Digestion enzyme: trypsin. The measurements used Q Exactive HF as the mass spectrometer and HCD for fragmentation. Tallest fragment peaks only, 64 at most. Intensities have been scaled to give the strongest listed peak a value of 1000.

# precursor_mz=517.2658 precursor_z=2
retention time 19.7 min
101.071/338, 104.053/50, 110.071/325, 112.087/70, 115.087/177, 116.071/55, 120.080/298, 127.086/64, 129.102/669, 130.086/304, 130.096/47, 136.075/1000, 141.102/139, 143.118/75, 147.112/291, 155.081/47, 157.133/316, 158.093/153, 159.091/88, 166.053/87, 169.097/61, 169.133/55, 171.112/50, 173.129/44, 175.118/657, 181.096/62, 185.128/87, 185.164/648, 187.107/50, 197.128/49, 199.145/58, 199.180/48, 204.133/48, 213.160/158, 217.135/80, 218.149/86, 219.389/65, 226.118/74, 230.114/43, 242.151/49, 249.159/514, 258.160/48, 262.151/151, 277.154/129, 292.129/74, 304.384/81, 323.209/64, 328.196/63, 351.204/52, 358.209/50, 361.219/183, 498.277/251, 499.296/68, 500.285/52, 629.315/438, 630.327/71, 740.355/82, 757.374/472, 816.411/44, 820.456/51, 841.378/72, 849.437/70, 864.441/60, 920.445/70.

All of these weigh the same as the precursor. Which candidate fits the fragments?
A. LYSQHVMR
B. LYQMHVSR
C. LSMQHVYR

B.

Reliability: confident
Labelled peaks:
136.08  Imm-Y
175.12  y1
249.16  a2
757.37  y6
629.32  y5
101.07  Imm-Q
110.07  Imm-H
498.28  y4
361.22  y3
158.09  y1-NH3
262.15  y2
277.15  b2
740.36  y6-NH3
292.13  int YQ
920.45  y7
112.09  Imm-R-NH3
169.10  int VS-H2O
104.05  Imm-M
187.11  int VS